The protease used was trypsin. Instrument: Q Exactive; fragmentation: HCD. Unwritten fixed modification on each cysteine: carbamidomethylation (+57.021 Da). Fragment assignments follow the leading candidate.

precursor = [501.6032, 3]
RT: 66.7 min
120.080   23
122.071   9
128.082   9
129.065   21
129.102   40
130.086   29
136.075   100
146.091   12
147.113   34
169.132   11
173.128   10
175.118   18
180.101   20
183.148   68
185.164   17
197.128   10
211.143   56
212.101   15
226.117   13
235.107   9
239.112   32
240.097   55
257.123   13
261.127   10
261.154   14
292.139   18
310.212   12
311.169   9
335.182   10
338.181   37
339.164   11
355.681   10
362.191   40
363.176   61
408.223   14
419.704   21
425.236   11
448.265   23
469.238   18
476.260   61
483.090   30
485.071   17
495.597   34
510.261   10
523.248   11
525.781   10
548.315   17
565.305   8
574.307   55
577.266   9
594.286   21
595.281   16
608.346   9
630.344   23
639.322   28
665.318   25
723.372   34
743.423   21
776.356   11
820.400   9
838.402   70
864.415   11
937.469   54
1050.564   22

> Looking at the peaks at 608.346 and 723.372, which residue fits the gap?
It works out to 115.026, which fits aspartate (D) (residue mass 115.027).

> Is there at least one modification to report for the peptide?
Yes, the peptide carries deamidation on N7.

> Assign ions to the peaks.
y7 838.40
int PL-CO 183.15
int PL 211.14
y10²⁺ 574.31
b2-NH3 240.10
y8 937.47
y6²⁺ 362.19
y1-H2O 129.10
b3-H2O 338.18
y6 723.37
precursor-H2O³⁺ 495.60
y1 147.11
b2-H2O 239.11
y1-NH3 130.09
F immonium 120.08
y7²⁺ 419.70
y8²⁺ 469.24
b5-H2O 548.32
b2 257.12
int VPL 310.21
int PLVN[+0.9840] 425.24
b3-NH3 339.16
int VP-CO 169.13
y9²⁺ 525.78
int VP 197.13
int FS 235.11
y5 608.35
y10-H2O²⁺ 565.31

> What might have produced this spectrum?
QQVPLVN[+0.9840]DRFSAK
Estimated probability: 99%

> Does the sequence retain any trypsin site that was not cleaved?
1; cleavage was missed after R9.

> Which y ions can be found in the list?
y1, y5, y6, y7, y8, y9 and y10.

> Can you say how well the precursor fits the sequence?
The theoretical value, m/z 501.6036, yields a relative error of -0.7 ppm.

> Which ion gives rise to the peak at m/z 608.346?
m/z 608.346: y5, the last 5 residues (RFSAK), charge 1+.